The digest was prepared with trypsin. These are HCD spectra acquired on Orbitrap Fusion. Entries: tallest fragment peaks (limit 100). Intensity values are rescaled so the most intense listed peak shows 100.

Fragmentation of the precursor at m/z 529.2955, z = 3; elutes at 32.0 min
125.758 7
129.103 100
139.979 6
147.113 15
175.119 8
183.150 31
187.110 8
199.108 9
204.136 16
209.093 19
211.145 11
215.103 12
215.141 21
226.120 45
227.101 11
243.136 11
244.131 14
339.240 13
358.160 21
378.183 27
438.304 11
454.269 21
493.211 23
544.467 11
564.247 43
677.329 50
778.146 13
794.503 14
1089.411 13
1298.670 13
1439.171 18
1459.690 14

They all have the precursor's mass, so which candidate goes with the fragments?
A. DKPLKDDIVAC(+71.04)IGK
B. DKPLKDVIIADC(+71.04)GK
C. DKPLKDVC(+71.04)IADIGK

DKPLKDVIIADC(+71.04)GK, choice B. b and y ions matched in the spectrum: 4 for A, 8 for B and 4 for C.

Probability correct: 0.99
Identified fragments:
| m/z | ion |
|---|---|
| 129.103 | y1-H2O |
| 677.329 | y6 |
| 226.120 | b2-H2O |
| 564.247 | y5 |
| 183.150 | PL-CO internal |
| 378.183 | y3 |
| 493.211 | y4 |
| 454.269 | b4 |
| 204.136 | y2 |
| 147.113 | y1 |
| 244.131 | b2 |
| 339.240 | KPL internal |
| 215.103 | DV internal |
| 211.145 | PL internal |
| 227.101 | b2-NH3 |
| 187.110 | y2-NH3 |